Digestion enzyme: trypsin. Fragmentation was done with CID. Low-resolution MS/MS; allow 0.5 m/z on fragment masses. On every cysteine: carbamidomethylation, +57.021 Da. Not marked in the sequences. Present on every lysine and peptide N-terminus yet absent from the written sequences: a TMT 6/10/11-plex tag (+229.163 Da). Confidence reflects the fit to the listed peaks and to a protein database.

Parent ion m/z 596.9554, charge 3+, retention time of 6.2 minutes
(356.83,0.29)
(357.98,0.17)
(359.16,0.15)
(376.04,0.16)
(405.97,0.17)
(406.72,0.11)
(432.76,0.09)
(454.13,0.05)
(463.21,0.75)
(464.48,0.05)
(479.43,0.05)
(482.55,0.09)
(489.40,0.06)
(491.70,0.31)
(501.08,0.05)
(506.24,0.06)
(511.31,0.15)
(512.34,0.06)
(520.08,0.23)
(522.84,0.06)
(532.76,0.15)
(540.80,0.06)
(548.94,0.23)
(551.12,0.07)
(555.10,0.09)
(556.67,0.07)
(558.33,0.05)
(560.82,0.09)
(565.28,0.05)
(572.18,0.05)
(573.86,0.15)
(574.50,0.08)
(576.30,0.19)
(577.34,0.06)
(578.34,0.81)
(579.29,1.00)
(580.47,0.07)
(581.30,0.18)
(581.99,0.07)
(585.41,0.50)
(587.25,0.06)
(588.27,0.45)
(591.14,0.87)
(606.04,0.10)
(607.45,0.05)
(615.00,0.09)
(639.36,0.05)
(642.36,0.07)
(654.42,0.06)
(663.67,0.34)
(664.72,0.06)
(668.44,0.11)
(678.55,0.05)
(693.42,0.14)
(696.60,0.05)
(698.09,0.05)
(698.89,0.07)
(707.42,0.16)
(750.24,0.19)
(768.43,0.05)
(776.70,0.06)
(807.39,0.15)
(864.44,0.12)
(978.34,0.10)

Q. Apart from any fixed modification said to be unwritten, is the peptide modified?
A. No modifications to list.

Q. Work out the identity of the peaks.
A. y3 +DSK (578.34) | y4 +D (693.42) | y5 +G (750.24) | y6 +G (807.39) | y7 +G (864.44) | y7++ (432.76) | y8 +N (978.34) | b3 +SHG (511.31) | b5 +GA (639.36) | b11++ (548.94) | b13++ +DD (663.67) | b14++ +S (707.42) | y1 or y5++ (376.04) | y2 or b8++ (463.21) | b9++ or y14+++ (491.70) | y13++ or a6 (668.44) | prec-H2O+++ (591.14) | b3 isotope (512.34)

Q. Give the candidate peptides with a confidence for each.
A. SHGGAGDNGGGDDSK
Estimated confidence: almost certain
Other candidates: none

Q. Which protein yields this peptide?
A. SPARC-like protein 1 (Sparcl1, P70663, Mus musculus), residues 328 to 342.

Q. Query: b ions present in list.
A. b3, b5, b11, b13 and b14.

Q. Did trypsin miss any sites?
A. Zero missed sites.